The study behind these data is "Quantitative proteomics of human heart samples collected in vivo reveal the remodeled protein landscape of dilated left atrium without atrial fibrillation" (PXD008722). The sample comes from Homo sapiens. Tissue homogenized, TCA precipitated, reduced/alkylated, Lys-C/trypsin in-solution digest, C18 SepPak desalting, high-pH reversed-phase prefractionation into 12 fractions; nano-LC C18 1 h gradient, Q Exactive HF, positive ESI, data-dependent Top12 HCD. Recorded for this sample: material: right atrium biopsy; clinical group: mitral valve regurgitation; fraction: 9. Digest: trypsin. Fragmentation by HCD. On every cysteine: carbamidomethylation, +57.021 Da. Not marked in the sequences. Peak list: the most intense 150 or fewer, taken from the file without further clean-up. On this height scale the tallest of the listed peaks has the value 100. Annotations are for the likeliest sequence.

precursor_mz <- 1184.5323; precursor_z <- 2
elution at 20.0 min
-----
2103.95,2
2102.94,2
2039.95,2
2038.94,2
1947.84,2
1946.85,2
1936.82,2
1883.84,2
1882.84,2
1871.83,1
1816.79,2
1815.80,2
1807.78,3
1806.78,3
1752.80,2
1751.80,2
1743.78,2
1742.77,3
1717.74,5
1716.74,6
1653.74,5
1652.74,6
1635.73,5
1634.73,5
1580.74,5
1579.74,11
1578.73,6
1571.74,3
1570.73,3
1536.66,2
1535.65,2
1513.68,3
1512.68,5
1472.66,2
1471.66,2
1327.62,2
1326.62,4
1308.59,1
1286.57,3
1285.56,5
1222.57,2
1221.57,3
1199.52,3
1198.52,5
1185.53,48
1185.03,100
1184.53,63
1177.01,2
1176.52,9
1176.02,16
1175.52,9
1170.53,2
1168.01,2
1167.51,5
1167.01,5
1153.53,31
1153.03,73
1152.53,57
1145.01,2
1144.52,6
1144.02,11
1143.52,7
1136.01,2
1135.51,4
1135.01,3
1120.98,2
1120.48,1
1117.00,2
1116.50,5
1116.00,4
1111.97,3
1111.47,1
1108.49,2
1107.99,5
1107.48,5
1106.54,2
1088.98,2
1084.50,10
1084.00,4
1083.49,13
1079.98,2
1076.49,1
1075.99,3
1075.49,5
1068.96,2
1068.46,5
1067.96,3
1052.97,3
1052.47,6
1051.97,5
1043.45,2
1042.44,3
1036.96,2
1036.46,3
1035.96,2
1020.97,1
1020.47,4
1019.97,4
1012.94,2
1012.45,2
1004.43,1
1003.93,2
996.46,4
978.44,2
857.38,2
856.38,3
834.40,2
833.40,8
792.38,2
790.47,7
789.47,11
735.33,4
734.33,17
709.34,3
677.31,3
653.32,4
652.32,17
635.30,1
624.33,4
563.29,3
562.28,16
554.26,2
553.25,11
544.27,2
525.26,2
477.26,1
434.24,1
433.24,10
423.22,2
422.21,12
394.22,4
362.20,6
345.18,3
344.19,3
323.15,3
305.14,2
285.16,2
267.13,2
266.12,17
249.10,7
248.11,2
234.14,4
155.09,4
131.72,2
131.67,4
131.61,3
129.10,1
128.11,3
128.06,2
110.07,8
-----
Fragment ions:
- y2, 234.14
- y3, 362.20
- y4, 433.24
- y5, 562.28
- y6, 677.31
- y7, 734.33
- y8, 833.40
- y9, 996.46
- y10, 1083.49
- y11, 1198.52
- y12, 1326.62
- y14, 1512.68
- y16, 1716.74
- y17, 1815.80
- y18, 1946.85
- y20, 2102.94
- y20++, 1051.97
- y21++, 1116.00
- b2, 266.12
- b3, 323.15
- b4, 422.21
- b5, 553.25
- b6, 652.32
- b7, 709.34
- b8, 856.38
- b10, 1042.44
- b11, 1170.53
- b12, 1285.56
- b14, 1535.65
- b15, 1634.73
- b17, 1806.78
- b19++, 1003.93
- b20++, 1067.96
- b21++, 1111.47
- y1-H2O, 129.10
- y3-H2O, 344.19
- y3-NH3, 345.18
- y5-H2O, 544.27
- y9-H2O, 978.44
- y12-H2O, 1308.59
- y16-CH4SO, 1652.74
- y17-CH4SO, 1751.80
- y18-CH4SO, 1882.84
- y20-CH4SO, 2038.94
- y20-CH4SO++, 1019.97
- y21-CH4SO++, 1084.00
- y21-NH3++, 1107.48
- b2-H2O, 248.11
- b2-NH3, 249.10
- b3-H2O, 305.14
- b6-NH3, 635.30
- b8-CH4SO, 792.38
- b11-CH4SO, 1106.54
- b11-H2O, 1152.53
- b12-CH4SO, 1221.57
- b14-CH4SO, 1471.66
- b15-CH4SO, 1570.73
- b17-CH4SO, 1742.77
- a4, 394.22
- a5, 525.26
- a6, 624.33
- parent-H2O++, 1175.52
- parent-NH3++, 1176.02
- parent++, 1184.53
- QGV internal, 285.16
- imm. H, 110.07
- b2 iso1, 267.13
- b4 iso1, 423.22
- y4 iso1, 434.24
- b5 iso1, 554.26
- y5 iso1, 563.29
- b6 iso1, 653.32
- y7 iso1, 735.33
- y8 iso1, 834.40
- b8 iso1, 857.38
- b19++ iso1, 1004.43
- y20-CH4SO++ iso1, 1020.47
- y20-CH4SO++ iso2, 1020.97
- b10 iso1, 1043.45
- y20++ iso1, 1052.47
- y20++ iso2, 1052.97
- b20++ iso1, 1068.46
- b20++ iso2, 1068.96
- y10 iso1, 1084.50
- y21-NH3++ iso1, 1107.99
- y21-NH3++ iso2, 1108.49
- b21++ iso1, 1111.97
- y21++ iso1, 1116.50
- y21++ iso2, 1117.00
- b11-H2O iso1, 1153.53
- parent-NH3++ iso1, 1176.52
- parent-NH3++ iso2, 1177.01
- parent++ iso1, 1185.03
- parent++ iso2, 1185.53
- y11 iso1, 1199.52
- b12-CH4SO iso1, 1222.57
- b12 iso1, 1286.57
- y12 iso1, 1327.62
- b14-CH4SO iso1, 1472.66
- y14 iso1, 1513.68
- b14 iso1, 1536.66
- b15-CH4SO iso1, 1571.74
- b15 iso1, 1635.73
- y16-CH4SO iso1, 1653.74
- y16 iso1, 1717.74
- b17-CH4SO iso1, 1743.78
- y17-CH4SO iso1, 1752.80
- b17 iso1, 1807.78
- y17 iso1, 1816.79
- y18-CH4SO iso1, 1883.84
- y18 iso1, 1947.84
- y20-CH4SO iso1, 2039.95
- y20 iso1, 2103.95
Ranking:
1) HQGVMVGM(+15.99)GQ(+0.98)KDSYVGDEAQSK (prob. 0.99)
Monoisotopic mass: 2367.0471 Da
Explained intensity: 78%
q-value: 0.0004
Neutral mass: 2367.050 Da
Stretches of unproven order: G9-Q10